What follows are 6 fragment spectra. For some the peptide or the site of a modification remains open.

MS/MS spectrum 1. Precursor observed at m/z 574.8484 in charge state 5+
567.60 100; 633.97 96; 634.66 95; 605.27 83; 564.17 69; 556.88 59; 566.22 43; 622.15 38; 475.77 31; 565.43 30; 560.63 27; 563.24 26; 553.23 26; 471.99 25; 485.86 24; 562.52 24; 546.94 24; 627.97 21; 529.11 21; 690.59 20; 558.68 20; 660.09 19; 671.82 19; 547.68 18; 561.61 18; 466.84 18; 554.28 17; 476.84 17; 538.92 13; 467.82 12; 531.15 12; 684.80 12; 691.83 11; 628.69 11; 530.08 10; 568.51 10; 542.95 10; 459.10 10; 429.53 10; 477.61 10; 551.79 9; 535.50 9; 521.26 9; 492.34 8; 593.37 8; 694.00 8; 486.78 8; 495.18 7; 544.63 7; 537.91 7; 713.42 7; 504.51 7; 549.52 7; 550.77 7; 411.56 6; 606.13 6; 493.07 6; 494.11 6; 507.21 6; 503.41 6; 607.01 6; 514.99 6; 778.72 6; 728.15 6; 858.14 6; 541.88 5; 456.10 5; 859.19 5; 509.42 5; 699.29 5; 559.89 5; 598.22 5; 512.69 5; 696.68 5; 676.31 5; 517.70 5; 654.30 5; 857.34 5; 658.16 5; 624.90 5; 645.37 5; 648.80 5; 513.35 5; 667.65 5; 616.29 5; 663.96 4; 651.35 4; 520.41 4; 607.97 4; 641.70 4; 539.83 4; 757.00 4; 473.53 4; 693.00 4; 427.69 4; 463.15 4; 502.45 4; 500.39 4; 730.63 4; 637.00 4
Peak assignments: none made
Top hit: no reliable match
Observed mass: 2869.206 Da

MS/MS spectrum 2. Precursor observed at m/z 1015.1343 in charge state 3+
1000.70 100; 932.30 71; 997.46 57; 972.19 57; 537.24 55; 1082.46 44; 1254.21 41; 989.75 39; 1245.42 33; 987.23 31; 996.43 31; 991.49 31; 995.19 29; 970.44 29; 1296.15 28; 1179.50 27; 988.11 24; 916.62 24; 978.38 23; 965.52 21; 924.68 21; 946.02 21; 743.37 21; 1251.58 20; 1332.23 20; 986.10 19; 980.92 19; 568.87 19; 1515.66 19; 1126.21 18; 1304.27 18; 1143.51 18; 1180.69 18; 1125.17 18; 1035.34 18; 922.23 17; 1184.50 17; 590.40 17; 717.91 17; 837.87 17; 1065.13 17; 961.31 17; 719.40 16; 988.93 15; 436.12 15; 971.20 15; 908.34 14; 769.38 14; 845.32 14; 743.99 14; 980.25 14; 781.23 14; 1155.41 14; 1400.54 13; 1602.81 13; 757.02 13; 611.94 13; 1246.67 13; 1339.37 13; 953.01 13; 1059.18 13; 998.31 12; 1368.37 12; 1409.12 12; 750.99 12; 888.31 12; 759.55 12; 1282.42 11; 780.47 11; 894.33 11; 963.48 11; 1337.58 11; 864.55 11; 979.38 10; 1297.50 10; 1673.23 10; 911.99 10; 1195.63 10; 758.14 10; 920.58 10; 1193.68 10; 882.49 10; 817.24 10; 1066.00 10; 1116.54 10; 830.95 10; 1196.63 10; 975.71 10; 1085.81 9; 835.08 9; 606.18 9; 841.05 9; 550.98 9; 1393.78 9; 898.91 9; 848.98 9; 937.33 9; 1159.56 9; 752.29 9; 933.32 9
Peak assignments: 436.12 y4, 537.24 y5, 837.87 y16^2, 845.32 b16^2, 946.02 y18^2, 978.38 b9, 979.38 b9 M+1, 989.75 y19^2, 1193.68 y23^2, 1304.27 b25^2, 1515.66 b14
Top hit: LLEGEDAHLSSSQ(+0.98)FSSGSQSSRDVTSSSR with an M+1 precursor (confidence 50%) or LLEGEDAHLSSSQ(+0.98)FSSGSQSSR(+0.98)DVTSSSR (confidence 20%) or LLEGEDAHLSSSQFSSGSQ(+0.98)SSRDVTSSSR with an M+1 precursor (confidence 10%)
Observed mass: 3042.381 Da (M+1 peak)

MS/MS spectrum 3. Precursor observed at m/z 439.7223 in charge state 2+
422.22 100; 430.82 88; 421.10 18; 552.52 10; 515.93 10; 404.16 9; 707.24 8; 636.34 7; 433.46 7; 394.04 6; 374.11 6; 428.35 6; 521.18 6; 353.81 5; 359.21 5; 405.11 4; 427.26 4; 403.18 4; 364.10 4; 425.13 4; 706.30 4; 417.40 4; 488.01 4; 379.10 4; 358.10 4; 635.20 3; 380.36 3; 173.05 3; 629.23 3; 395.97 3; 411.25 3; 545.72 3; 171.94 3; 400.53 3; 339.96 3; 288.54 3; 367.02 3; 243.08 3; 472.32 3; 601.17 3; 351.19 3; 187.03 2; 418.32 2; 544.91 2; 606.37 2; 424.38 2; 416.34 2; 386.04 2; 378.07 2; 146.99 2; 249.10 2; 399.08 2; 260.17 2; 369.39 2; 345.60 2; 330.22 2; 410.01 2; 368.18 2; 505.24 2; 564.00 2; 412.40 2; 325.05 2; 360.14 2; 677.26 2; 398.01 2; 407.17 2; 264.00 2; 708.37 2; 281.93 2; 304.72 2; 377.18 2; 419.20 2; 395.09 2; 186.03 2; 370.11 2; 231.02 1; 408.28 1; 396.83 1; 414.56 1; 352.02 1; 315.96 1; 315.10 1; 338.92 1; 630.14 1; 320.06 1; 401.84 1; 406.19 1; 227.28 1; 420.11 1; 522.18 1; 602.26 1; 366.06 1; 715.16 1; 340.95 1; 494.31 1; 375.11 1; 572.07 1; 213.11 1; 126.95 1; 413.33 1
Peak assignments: 146.99 y1, 171.94 b2, 260.17 y2, 339.96 b4-H2O, 358.10 b4, 374.11 y3, 375.11 y3 M+1, 430.82 p-H2O^2, 521.18 y4, 522.18 y4 M+1, 601.17 b6-H2O, 602.26 b6-H2O M+1, 707.24 y6, 708.37 y6 M+1
Top hit: GNAN(+0.98)FNLK (confidence 70%) or GN(+0.98)ANFNLK (confidence 25%)
Observed mass: 877.430 Da

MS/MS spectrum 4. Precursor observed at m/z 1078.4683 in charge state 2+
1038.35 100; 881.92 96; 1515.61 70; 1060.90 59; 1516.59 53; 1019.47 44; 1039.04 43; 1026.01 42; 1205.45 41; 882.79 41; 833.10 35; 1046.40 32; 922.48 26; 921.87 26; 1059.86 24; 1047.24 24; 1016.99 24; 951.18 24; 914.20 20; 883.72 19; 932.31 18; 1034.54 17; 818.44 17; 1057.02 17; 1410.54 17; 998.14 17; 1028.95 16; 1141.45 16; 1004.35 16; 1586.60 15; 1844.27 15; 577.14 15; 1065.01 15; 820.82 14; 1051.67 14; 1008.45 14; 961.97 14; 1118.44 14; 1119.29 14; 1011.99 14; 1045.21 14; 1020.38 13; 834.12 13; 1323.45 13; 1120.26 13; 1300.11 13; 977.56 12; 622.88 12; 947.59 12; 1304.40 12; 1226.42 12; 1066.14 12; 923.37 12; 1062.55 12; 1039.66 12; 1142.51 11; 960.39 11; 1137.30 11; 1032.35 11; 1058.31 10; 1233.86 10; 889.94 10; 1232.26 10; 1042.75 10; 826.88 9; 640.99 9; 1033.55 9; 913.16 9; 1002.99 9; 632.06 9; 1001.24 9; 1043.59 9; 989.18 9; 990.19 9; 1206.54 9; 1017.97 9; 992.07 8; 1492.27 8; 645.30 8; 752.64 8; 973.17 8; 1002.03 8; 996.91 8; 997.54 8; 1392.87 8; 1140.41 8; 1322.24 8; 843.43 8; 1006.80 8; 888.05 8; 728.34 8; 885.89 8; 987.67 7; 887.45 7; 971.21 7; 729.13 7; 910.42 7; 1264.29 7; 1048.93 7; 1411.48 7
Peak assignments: 622.88 b6-H2O, 640.99 b6, 645.30 y6, 728.34 y7-H2O, 833.10 y8, 932.31 y9, 951.18 b9, 1019.47 y10, 1020.38 y10 M+1, 1026.01 b20^2, 1038.35 b10, 1118.44 y11, 1137.30 b11, 1205.45 y12, 1206.54 y12 M+1, 1304.40 y13, 1323.45 b13, 1410.54 b14, 1411.48 b14 M+1, 1515.61 y15, 1516.59 y15 M+1, 1586.60 y16
Top hit: M(+15.99)SGEC(+45.99)APNVSVSVSTSHTTIS (confidence 99%)
Modified residues: oxidation on M1 and methylthio (MMTS) blocking on C5 | Calculated mass: 2154.9232 Da | Precursor mass error: -0.5 ppm | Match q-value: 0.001 | Observed mass: 2154.922 Da | Specificity: one end was not made by the enzyme

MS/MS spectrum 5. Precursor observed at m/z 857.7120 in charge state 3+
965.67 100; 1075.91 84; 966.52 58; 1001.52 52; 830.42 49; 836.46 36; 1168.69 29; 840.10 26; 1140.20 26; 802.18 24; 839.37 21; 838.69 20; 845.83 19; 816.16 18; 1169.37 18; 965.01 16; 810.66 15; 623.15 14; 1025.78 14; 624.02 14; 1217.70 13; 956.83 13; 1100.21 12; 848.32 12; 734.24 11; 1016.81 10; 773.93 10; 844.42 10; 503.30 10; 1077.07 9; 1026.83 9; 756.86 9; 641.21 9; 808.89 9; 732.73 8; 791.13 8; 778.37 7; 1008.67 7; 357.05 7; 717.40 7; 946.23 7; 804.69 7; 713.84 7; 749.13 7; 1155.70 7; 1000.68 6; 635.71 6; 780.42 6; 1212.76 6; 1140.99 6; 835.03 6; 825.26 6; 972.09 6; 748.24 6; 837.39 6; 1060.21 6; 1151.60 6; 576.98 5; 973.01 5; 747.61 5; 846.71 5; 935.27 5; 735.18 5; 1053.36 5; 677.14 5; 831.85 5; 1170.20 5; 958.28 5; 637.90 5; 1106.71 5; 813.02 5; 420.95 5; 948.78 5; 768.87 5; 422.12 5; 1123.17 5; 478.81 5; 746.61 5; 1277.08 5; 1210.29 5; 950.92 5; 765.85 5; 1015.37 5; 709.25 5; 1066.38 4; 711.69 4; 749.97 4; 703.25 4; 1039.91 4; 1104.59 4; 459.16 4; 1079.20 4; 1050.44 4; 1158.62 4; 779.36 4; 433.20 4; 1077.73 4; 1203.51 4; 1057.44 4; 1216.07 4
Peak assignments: 433.20 y5, 503.30 y6-NH3, 623.15 b6-H2O, 641.21 b6, 734.24 y8, 735.18 y8 M+1, 756.86 b15^2, 808.89 y25^3, 810.66 y17^2, 965.67 y20^2, 1001.52 y21^2, 1075.91 y22^2, 1169.37 y24^2
Top hit: M(+15.99)SGEC(+45.99)APN(+0.98)VSVSVSTSHTTISGGGSR (confidence 50%) or M(+15.99)SGEC(+45.99)APNVSVSVSTSHTTISGGGSR with an M+1 precursor (confidence 30%)
Observed mass: 2570.114 Da

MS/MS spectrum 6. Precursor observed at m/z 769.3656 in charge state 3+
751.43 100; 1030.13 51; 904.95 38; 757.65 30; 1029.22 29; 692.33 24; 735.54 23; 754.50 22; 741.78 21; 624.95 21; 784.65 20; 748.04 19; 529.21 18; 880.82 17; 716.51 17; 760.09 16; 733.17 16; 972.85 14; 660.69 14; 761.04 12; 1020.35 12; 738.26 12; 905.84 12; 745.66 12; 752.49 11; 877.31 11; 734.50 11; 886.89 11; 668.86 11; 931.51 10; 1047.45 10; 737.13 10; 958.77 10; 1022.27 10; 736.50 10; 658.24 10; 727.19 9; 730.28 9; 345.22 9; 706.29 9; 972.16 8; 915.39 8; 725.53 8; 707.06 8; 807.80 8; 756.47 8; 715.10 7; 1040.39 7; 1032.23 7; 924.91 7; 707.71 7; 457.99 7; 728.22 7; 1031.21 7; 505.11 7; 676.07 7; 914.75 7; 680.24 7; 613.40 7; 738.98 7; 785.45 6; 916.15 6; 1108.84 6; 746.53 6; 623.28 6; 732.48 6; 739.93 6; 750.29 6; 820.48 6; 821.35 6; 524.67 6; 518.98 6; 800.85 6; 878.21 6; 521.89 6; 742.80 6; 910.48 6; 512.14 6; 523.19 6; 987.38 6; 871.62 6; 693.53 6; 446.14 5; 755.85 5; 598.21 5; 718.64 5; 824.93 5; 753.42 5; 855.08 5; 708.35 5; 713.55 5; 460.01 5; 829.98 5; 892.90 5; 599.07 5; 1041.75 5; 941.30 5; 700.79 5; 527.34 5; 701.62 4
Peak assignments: 345.22 y3, 529.21 y5, 624.95 b5 or b10-H2O^2, 692.33 y6, 693.53 y6 M+1, 706.29 b11-H2O^2, 727.19 y12^2, 738.26 b6, 820.48 y7, 877.31 y8, 878.21 y8 M+1, 972.16 y16^2, 1040.39 y9
Top hit: TM(+15.99)N(+0.98)NFLDREQYGQYALAVR (confidence 50%) or TM(+15.99)NN(+0.98)FLDREQYGQYALAVR (confidence 35%) or TM(+15.99)NNFLDREQ(+0.98)YGQYALAVR (confidence 5%)
Observed mass: 2305.075 Da

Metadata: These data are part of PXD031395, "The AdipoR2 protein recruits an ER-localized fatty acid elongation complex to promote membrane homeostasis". The study's record names Caenorhabditis elegans and Homo sapiens. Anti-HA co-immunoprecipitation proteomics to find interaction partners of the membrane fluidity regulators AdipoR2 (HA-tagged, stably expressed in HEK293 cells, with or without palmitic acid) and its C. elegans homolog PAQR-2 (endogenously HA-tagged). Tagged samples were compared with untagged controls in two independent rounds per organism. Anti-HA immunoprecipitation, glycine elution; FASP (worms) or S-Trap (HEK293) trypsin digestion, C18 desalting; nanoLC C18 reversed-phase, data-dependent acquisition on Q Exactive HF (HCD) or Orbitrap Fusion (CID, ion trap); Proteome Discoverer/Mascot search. The sample: material: whole worms; extract: anti-HA immunoprecipitate; method: Orbitrap Fusion, CID ion trap. Proteins were cut into peptides with trypsin. Ion dissociation was performed by CID. Fragment tolerance: 0.5 m/z.